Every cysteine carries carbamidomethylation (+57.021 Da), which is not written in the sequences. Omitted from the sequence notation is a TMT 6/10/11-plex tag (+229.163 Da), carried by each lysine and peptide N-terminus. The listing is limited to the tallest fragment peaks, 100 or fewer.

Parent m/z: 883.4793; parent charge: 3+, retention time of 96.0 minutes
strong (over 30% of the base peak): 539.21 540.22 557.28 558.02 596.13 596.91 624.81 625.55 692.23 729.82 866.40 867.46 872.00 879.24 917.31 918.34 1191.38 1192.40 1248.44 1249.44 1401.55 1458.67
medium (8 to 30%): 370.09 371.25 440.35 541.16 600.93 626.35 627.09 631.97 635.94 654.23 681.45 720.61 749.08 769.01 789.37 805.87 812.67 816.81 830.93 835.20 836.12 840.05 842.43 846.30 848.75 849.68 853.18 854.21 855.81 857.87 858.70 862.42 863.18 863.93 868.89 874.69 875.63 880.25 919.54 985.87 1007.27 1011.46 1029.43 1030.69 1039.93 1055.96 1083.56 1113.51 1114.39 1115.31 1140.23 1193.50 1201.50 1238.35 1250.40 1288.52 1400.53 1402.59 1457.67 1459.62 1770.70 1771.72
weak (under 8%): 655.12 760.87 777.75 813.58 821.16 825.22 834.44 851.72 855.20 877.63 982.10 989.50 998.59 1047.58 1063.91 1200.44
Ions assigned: 539.21 is y5; 654.23 is y6 +D; 879.24 is y8 +PQ; 1007.27 is y9 +Q; 1191.38 is y11 +PS; 596.13 is y11^2+; 1248.44 is y12 +G; 624.81 is y12^2+; 681.45 is y13^2+ +L; 866.40 is y17^2+; 789.37 is b5; 917.31 is b6 +Q; 1113.51 is b8 +PV; 557.28 is b8^2+; 1200.44 is b9 +S; 1400.53 is b11 +SL; 1457.67 is b12 +G; 729.82 is b12^2+; 777.75 is b13^2+ +P; 821.16 is b14^2+ +S; 877.63 is precursor-H2O^3+; 655.12 is y6 13C; 880.25 is y8 13C
Best candidate: LDAFLQPVSSLGPSQPQDPAPVR
Reliability: 99%
Chemical formula: C116[13C]4H191N30[15N]O36
Calculated monoisotopic mass: 2647.4173 Da
Protein: DNA mismatch repair protein Mlh1 (Mlh1, Q9JK91)
Organism: Mus musculus
Observed mass: 2647.416 Da
Residues whose order the peaks leave open: L1-L5, P7-V8, P16-Q17, P19-R23

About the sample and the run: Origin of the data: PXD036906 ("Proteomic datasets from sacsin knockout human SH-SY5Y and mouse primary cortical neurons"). Sample from Mus musculus. Protein digestion was performed with trypsin. The experiment used CID for fragmentation. The fragment scans are low resolution (about ±0.5 m/z).